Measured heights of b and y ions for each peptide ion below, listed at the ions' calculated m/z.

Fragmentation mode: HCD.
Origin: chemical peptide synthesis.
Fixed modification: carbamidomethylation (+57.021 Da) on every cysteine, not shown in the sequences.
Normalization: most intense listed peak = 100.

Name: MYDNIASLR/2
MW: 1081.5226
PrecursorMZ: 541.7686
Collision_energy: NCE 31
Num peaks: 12
175.119 8 y_1
288.203 3 y_2
295.111 11 b_2
375.235 14 y_3
410.138 8 b_3
446.272 55 y_4
524.181 5 b_4
559.356 16 y_5
637.265 3 b_5
673.399 34 y_6
788.426 100 y_7
951.489 42 y_8

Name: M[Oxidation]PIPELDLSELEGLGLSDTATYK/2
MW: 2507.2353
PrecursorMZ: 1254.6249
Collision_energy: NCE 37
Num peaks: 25
147.113 9 y_1
245.095 58 b_2
310.176 15 y_2
358.180 100 b_3
411.224 19 y_3
482.261 13 y_4
583.309 24 y_5
697.359 4 b_6
698.336 9 y_6
785.368 21 y_7
812.386 2 b_7
898.452 7 y_8
925.470 1 b_8
955.473 25 y_9
1027.512 2 y_19^2+
1068.557 6 y_10
1125.579 21 y_11
1141.545 2 b_10
1254.621 14 y_12
1254.629 14 b_11
1367.705 8 y_13
1496.748 4 y_14
1583.780 6 y_15
1696.864 3 y_16
1811.891 2 y_17

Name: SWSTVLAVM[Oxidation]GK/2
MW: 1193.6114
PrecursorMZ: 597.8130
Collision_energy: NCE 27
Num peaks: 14
147.113 3 y_1
204.134 6 y_2
274.119 83 b_2
351.170 20 y_3
361.151 7 b_3
450.238 18 y_4
462.198 3 b_4
521.275 35 y_5
561.267 4 b_5
634.359 75 y_6
733.428 26 y_7
745.388 2 b_7
834.475 28 y_8
921.507 100 y_9

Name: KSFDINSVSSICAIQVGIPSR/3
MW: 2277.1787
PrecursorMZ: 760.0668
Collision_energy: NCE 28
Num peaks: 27
175.119 10 y_1
180.106 3 y_3^2+
359.204 82 y_3
472.288 25 y_4
529.309 100 y_5
591.314 5 b_5
628.378 45 y_6
669.822 7 b_12^2+
694.372 3 y_13^2+
705.340 20 b_13^2+
756.436 65 y_7
761.882 12 b_14^2+
792.389 7 b_7
825.911 4 b_15^2+
869.520 25 y_8
875.446 12 b_16^2+
891.457 14 b_8
903.956 4 b_17^2+
940.557 15 y_9
958.499 3 y_18^2+
978.489 11 b_9
1065.521 12 b_10
1100.588 27 y_10
1178.605 14 b_11
1338.636 4 b_12
1409.673 18 b_13
1522.757 10 b_14

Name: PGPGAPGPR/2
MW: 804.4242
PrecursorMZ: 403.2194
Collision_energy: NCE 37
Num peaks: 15
155.081 45 b_2
175.119 7 y_1
213.627 5 y_4^2+
252.134 2 b_3
272.172 4 y_2
309.156 3 b_4
326.182 18 y_7^2+
329.193 5 y_3
354.693 1 y_8^2+
380.193 6 b_5
426.246 84 y_4
497.283 17 y_5
554.305 71 y_6
651.357 42 y_7
708.379 100 y_8

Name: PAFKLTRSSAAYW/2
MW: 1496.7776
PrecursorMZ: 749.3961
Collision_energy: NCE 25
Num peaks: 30
169.097 15 b_2
205.097 17 y_1
316.166 12 b_3
368.160 26 y_2
439.198 2 y_3
444.261 8 b_4
494.782 2 b_9^2+
510.235 1 y_4
530.301 8 b_10^2+
557.345 7 b_5
565.819 48 b_11^2+
591.817 2 y_10^2+
597.267 1 y_5
647.351 100 b_12^2+
658.392 2 b_6
665.351 13 y_11^2+
684.299 1 y_6
700.870 6 y_12^2+
814.493 3 b_7
840.400 4 y_7
901.525 1 b_8
941.448 11 y_8
988.557 2 b_9
1054.532 17 y_9
1059.595 5 b_10
1130.632 21 b_11
1182.627 8 y_10
1293.695 10 b_12
1329.695 5 y_11
1400.732 1 y_12

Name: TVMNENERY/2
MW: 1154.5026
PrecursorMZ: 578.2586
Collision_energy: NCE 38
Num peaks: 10
182.081 3 y_1
201.123 33 b_2
332.164 1 b_3
338.182 11 y_2
467.225 5 y_3
581.268 18 y_4
710.310 18 y_5
824.353 48 y_6
955.394 100 y_7
1054.462 3 y_8

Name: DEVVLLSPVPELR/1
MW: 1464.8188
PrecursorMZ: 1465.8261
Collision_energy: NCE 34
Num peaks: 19
175.119 69 y_1
245.077 16 b_2
288.203 100 y_2
344.145 43 b_3
443.214 67 b_4
514.298 43 y_4
556.298 60 b_5
613.367 3 y_5
669.382 30 b_6
710.420 37 y_6
756.414 22 b_7
797.452 23 y_7
853.467 3 b_8
910.536 10 y_8
952.535 4 b_9
1023.620 7 y_9
1122.688 7 y_10
1221.757 39 y_11
1350.799 77 y_12

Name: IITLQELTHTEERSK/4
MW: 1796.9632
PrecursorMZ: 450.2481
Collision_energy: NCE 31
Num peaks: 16
147.113 36 y_1
227.175 64 b_2
328.223 8 b_3
443.723 20 y_7^2+
453.228 8 y_11^3+
494.246 21 y_8^2+
550.788 16 y_9^2+
551.293 18 b_14^3+
615.310 68 y_10^2+
648.331 11 y_5
679.339 100 y_11^2+
735.881 30 y_12^2+
749.379 24 y_6
786.405 40 y_13^2+
826.436 21 b_14^2+
886.438 13 y_7